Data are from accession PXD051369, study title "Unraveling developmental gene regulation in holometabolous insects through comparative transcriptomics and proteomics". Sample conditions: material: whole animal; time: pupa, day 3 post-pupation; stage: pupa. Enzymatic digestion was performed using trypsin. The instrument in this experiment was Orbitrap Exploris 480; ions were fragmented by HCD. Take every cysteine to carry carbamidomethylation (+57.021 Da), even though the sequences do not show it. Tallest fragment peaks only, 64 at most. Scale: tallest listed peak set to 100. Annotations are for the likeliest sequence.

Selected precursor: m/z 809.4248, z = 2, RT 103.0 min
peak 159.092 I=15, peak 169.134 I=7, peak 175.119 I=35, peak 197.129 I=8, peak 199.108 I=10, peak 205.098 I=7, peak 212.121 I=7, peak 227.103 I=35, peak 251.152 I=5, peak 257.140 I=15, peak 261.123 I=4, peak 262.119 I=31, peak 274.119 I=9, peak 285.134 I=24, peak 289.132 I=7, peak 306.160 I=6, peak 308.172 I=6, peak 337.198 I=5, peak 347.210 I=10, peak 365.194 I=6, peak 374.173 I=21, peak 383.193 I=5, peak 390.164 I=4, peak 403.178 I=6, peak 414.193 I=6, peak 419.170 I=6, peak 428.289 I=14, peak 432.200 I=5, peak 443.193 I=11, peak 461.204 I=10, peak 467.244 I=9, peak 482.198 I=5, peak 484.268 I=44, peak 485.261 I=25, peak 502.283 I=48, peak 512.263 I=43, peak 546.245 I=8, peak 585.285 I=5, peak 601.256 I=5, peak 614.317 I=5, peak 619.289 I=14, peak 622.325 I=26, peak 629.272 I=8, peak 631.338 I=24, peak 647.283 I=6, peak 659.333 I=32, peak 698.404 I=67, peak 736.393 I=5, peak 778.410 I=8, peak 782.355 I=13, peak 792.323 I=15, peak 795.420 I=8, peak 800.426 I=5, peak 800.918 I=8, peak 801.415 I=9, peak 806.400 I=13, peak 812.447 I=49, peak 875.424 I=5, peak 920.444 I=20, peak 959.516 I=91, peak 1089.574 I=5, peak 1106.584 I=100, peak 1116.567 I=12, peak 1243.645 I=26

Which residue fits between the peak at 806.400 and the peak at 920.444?
With a residue mass of 114.043, asparagine (N) matches the gap of 114.044.

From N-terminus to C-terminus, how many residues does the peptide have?
It contains 14 residues.

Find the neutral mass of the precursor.
1616.835 Da, the result of (m/z minus 1.00728) times 2.

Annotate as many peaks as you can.
y1 +R at 175.119, y2 +M at 306.160, y4 +PV at 502.283, y6 +PV at 698.404, y7 +N at 812.447, y8 +F at 959.516, y9 +F at 1106.584, y10 +H at 1243.645, y10++ at 622.325, b2 +FG at 205.098, b3 +G at 262.119, b5 +LH at 512.263, b6 +F at 659.333, b7 +F at 806.400, b8 +N at 920.444, b10 +PV at 1116.567, y2-NH3 at 289.132, y4-H2O at 484.268, y7-NH3 at 795.420, a6 at 631.338, a7 at 778.410, precursor-H2O++ at 800.426, precursor-NH3++ at 800.918, PV-CO internal at 169.134, PV internal at 197.129, LH internal at 251.152, HF-CO internal at 257.140, HF internal at 285.134, GLH internal at 308.172, GGLH internal at 365.194, HFFN internal at 546.245, precursor-NH3++ isotope at 801.415

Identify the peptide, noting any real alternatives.
FGGLHFFNPVPVMR (confidence 0.99)

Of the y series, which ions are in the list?
y1, y2, y4, y6, y7, y8, y9 and y10.

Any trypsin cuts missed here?
There are none.